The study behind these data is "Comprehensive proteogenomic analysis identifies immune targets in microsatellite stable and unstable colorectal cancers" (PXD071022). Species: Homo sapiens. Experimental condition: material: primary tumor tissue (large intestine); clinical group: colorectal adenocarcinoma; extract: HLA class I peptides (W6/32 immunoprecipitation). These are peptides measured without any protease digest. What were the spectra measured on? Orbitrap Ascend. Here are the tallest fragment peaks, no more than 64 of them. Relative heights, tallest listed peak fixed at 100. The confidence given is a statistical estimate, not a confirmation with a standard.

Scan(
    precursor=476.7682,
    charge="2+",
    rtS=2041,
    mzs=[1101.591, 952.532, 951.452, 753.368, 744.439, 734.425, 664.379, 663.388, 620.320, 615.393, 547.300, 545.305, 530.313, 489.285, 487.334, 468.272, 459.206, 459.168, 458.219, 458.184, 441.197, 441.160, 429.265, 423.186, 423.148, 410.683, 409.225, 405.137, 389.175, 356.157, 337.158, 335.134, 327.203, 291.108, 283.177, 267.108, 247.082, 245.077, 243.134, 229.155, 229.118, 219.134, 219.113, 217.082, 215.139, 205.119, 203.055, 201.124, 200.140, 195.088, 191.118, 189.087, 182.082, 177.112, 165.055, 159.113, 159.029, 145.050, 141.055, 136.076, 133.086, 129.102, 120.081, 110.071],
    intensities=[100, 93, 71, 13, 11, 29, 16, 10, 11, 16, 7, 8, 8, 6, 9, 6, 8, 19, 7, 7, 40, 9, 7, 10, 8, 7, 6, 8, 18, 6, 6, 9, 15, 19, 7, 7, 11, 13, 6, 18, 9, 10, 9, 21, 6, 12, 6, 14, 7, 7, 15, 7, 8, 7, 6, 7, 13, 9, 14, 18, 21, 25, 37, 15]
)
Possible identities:
#1 FAAKAMKSV - 90%
Molecular formula: C43H73N11O11S
Mass error: +0.7 ppm
Intensity explained: 23%
Precursor neutral mass: 951.522 Da
Stretches of unproven order: F1-A2, K4-A5, S8-V9
Matched peaks: {"F immonium": 120.081, "a_2": 191.118, "y_2": 205.119, "b_2": 219.113, "b_8-H2O²⁺": 409.225, "b_5": 489.285, "b_6": 620.320, "y_6": 663.388, "y_7": 734.425, "parent": 952.532}